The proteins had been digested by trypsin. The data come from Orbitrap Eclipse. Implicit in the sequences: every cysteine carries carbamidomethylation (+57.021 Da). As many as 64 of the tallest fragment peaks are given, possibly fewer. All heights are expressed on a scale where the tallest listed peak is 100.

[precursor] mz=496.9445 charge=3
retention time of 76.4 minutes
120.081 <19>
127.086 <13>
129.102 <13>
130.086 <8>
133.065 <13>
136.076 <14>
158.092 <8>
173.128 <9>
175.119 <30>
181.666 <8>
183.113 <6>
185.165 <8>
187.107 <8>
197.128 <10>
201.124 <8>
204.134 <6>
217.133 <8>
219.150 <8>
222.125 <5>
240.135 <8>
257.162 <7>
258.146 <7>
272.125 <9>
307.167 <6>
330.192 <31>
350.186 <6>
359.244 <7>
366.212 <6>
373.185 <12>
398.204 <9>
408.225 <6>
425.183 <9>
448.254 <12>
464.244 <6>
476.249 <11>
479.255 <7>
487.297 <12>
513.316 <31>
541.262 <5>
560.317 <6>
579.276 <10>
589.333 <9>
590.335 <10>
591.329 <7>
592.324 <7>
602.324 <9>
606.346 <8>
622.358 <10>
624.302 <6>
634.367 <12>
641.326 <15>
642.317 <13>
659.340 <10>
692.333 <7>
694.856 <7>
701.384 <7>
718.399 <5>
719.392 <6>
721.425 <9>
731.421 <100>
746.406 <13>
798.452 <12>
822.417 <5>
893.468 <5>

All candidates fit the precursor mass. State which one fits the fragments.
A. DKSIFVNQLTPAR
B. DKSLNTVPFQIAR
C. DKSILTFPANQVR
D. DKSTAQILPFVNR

B fits best. The number of matched b and y ions is 1 for A, 7 for B, 1 for C and 1 for D.

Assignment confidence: very high
Fragment matches: 120.081 (imm. F); 158.092 (y1-NH3); 175.119 (y1); 359.244 (y3); 366.212 (y6++); 373.185 (internal PFQ); 487.297 (y4); 541.262 (b5-NH3); 634.367 (y5); 641.326 (b6-H2O); 642.317 (b6-NH3); 659.340 (b6); 731.421 (y6)